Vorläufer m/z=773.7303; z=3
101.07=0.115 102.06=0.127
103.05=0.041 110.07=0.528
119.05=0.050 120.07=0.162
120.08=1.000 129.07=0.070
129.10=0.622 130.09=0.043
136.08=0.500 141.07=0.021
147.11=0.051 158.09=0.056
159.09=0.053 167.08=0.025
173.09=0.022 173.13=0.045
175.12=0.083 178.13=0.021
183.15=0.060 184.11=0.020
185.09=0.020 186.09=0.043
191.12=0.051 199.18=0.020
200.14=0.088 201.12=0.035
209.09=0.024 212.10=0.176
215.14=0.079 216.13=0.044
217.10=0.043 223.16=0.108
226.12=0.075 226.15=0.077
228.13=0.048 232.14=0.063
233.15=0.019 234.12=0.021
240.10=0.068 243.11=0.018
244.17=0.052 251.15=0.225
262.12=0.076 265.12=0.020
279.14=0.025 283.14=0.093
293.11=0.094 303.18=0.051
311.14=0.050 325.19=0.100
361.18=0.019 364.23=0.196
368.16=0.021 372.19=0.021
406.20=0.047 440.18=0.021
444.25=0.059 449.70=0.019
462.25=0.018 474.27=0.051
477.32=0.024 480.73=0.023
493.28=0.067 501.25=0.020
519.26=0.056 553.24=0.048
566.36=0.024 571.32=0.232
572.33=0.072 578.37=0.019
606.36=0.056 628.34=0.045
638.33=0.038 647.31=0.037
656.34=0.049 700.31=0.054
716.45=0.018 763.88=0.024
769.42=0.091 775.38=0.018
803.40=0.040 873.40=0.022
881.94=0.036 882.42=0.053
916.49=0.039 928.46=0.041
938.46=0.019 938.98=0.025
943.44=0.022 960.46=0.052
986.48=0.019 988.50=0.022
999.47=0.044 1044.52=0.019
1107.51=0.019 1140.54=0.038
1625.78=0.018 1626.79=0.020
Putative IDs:
1. FNKEQQNAFYEILHLPNLT [very high, 99%]
Theoretical neutral mass: 2318.1695 Da
Precursor mass error: -0.2 ppm
Bonds covered: 12 of 18
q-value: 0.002
Protein's organism: Staphylococcus aureus
Observed mass: 2318.169 Da
Order taken from the database: F1-N2, K3-E4, N7-A8, Y10-E11, P16-N17
Peak identities:
  120.07 y_1
  233.15 y_2
  444.25 y_4
  262.12 b_2
  519.26 b_4
  647.31 b_5
  775.38 b_6
  960.46 b_8
  480.73 b_8 2+
  1107.51 b_9
  700.31 b_11 2+
  1625.78 b_13
  881.94 b_14 2+
  938.46 b_15 2+
  102.06 y_1-H2O
  215.14 y_2-H2O
  501.25 b_4-H2O
  943.44 b_8-NH3
  873.40 b_14-NH3 2+
  234.12 a_2
  325.19 internal LPN
  364.23 internal ILH
  406.20 internal YEI
  440.18 internal FYE
  477.32 internal ILHL
  493.28 internal EILH
  101.07 imm(Q)
  110.07 imm(H)
  120.08 imm(F)
  136.08 imm(Y)
  1626.79 b_13 isotope

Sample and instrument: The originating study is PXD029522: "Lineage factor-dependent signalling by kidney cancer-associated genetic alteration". The specimen is from Homo sapiens. The sample was digested using trypsin. Tandem mass spectra were obtained on Q Exactive by means of HCD fragmentation.